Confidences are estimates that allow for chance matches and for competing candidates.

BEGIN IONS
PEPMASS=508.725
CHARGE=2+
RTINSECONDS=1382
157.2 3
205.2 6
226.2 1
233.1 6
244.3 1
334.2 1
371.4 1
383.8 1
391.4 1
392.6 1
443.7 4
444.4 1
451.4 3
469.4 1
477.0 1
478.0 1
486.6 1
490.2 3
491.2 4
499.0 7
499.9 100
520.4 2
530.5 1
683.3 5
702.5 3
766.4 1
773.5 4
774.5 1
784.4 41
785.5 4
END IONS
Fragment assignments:
y2	244.3
y4	520.4
y5	683.3
y6	784.4
b2	233.1
b6	773.5
a2	205.2
prec-18^2+	499.9
b6 13C	774.5
y6 13C	785.5
Possible sequences: {"TMTYEM[Oxidation]PK": "99%"}
Chemical formula: C43H69N9O15S2
Neutral mass: 1015.435 Da
Residues the ladder does not order: T1-M2, E5-M6, P7-K8

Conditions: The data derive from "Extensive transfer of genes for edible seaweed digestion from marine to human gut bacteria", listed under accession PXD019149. Source species: Bacteroides thetaiotaomicron. Conditions of this sample: strain: 3731. The digestion used trypsin. MS2 spectra: CID, acquired on LTQ Orbitrap Classic. Fragment m/z values are accurate only to about 0.5.